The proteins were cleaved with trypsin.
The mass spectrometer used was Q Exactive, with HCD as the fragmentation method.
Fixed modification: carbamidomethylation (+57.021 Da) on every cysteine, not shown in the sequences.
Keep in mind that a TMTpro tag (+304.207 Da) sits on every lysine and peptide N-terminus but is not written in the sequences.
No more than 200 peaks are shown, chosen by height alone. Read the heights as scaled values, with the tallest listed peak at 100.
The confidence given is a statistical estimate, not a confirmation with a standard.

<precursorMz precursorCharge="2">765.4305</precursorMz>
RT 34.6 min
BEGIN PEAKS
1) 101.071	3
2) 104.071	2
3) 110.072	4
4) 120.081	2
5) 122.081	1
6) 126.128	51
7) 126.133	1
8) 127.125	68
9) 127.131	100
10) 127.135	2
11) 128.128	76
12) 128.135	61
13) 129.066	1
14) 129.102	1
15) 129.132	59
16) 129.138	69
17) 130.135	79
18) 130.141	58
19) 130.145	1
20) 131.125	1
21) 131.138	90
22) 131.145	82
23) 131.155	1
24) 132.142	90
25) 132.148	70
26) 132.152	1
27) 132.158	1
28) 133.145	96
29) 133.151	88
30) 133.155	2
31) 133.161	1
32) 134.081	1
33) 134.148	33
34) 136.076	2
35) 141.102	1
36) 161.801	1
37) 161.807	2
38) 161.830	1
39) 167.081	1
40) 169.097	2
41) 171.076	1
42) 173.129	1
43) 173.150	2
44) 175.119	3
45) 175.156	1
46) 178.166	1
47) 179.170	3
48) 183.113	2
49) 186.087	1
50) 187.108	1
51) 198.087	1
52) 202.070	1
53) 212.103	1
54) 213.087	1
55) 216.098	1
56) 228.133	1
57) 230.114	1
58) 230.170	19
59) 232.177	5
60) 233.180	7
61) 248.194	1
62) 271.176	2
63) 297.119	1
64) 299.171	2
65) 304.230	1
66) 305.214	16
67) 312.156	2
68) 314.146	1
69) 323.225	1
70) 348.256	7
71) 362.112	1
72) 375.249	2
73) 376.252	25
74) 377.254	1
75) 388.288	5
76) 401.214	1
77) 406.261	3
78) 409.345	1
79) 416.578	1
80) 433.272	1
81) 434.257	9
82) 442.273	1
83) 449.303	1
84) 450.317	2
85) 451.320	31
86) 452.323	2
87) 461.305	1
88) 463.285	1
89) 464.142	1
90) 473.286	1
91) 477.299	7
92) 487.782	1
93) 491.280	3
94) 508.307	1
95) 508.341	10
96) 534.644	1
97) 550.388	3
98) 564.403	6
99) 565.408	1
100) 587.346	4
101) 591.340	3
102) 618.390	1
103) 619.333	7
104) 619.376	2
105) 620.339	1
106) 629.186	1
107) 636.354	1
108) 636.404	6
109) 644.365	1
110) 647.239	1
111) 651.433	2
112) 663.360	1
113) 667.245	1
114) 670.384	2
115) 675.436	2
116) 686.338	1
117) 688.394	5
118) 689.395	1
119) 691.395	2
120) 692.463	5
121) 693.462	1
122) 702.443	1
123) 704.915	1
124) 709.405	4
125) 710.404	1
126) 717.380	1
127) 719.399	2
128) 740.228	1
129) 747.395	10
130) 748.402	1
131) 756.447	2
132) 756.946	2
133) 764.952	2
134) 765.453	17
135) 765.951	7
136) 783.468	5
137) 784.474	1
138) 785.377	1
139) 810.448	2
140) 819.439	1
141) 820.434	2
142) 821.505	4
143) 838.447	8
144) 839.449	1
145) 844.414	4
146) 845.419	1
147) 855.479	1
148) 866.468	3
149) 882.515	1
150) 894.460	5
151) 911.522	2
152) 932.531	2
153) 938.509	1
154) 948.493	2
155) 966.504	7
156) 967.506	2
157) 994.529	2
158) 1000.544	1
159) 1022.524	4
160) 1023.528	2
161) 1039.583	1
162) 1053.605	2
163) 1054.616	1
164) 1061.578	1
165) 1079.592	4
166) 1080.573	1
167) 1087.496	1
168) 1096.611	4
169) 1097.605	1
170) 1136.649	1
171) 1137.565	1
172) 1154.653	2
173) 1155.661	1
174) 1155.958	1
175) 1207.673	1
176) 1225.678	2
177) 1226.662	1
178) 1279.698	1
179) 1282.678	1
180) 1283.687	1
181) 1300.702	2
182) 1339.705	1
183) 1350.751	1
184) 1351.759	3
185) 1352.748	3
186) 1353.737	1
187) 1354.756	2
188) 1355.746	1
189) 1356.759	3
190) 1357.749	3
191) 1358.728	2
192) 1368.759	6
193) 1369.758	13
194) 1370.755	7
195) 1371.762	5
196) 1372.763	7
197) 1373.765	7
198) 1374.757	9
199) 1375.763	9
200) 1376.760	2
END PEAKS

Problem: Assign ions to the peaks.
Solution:
y1 +K 451.320
y2 +G 508.341
y3 +Q 636.404
y4 +F 783.468
y5 +Q 911.522
y6 +Q 1039.583
y7 +G 1096.611
b1 +E 434.257
b2 +G 491.280
b3 +Q 619.333
b4 +Q 747.395
b5 +F 894.460
b6 +Q 1022.524
y3-H2O 618.390
y3-NH3 619.376
y4-H2O 765.453
y7-NH3 1079.592
a1 406.261
a2 463.285
a3 591.340
a4 719.399
a5 866.468
a6 994.529
int GQQ 314.146
imm. Q 101.071
imm. F 120.081
intact tag 305.214
reporter 126.128
reporter 126.133
reporter 127.125
reporter 127.131
reporter 127.135
reporter 128.128
reporter 128.135
reporter 129.132
reporter 129.138
reporter 130.135
reporter 130.141
reporter 130.145
reporter 131.138
reporter 131.145
reporter 132.142
reporter 132.148
reporter 132.152
reporter 133.145
reporter 133.151
reporter 133.155
reporter 134.148
y1 13C 452.323
b3 13C 620.339
b4 13C 748.402
y4 13C 784.474
b6 13C 1023.528
y7 13C 1097.605

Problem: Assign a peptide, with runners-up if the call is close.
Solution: EGQQFQGK
Chance of being right: 99%
Alternatives: -

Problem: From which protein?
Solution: Nuclear transport factor 2 (NUTF2, P61970), residues 42 to 49.

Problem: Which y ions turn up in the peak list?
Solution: y1, y2, y3, y4, y5, y6 and y7.